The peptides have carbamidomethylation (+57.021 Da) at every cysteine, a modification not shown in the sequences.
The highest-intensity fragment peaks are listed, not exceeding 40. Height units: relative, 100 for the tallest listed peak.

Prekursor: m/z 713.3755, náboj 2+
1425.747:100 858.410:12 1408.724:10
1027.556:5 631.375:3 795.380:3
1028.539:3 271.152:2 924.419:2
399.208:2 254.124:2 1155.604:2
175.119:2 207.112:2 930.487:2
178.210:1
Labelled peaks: 175.119: y1 | 254.124: b2-17 | 271.152: b2 | 399.208: b3 | 631.375: y5 | 795.380: b7 | 924.419: b8 | 930.487: y8 | 1027.556: y9 | 1155.604: y10 | 1425.747: precursor
Potential peptides:
1. NRQPPSDEIITR (99%)
Modified residues: none | Mass error: -0.5 ppm | Intensity explained: 82% | Backbone bonds with an ion: 6 of 11 | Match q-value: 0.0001 | Protein's organism: Trichoplusia ni | Neutral mass: 1424.736 Da

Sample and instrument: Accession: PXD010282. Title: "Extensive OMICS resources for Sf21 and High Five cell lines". Organisms in this study: Spodoptera frugiperda and Trichoplusia ni. The sample: strain: High Five; material: cells; extract: tryptic peptides, high pH reversed-phase prefractionated; method: MaxQuant Andromeda peak list, HCD FTMS. Enzyme: trypsin. Charge deconvolution was applied to those fragments whose charge was readable.